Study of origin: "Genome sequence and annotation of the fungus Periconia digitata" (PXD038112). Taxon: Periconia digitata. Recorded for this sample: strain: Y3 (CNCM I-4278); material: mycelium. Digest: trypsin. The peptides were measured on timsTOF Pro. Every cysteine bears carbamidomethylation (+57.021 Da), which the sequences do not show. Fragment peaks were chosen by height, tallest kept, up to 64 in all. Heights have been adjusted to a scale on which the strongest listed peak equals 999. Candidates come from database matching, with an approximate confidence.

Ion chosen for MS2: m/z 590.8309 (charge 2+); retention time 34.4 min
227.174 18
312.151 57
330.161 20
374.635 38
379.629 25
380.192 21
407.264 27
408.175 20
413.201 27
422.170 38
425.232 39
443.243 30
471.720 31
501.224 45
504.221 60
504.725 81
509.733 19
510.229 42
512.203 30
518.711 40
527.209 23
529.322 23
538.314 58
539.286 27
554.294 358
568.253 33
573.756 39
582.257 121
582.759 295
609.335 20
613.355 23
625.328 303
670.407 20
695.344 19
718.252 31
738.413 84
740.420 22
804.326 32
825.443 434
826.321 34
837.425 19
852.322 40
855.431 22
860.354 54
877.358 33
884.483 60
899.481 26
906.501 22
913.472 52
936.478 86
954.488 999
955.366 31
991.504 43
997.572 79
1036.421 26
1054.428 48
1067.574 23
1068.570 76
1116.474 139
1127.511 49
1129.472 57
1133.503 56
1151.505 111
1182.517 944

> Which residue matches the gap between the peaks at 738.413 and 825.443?
Delta = 87.030; match: serine (S) (residue mass 87.032).

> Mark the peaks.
{"y4": 554.294, "y5 +A": 625.328, "y6 +I": 738.413, "y7 +S": 825.443, "y8 +E": 954.488, "y9 +L": 1067.574, "b2 +LL": 227.174, "b4 +ES": 443.243, "y8-H2O": 936.478, "b4-H2O": 425.232, "b5-H2O": 538.314, "int LES-H2O": 312.151, "int LES": 330.161}

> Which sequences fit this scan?
LLESIAPYFK 99%

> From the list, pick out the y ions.
y4, y5, y6, y7, y8 and y9.

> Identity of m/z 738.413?
Identity of m/z 738.413: y6 - the last 6 residues (IAPYFK), charge 1+.

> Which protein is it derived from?
Tail specific protease domain-containing protein (PDIGIT_LOCUS8955, A0A9W4UJK1), residues 74 to 83.

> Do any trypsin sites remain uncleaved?
Count: 0.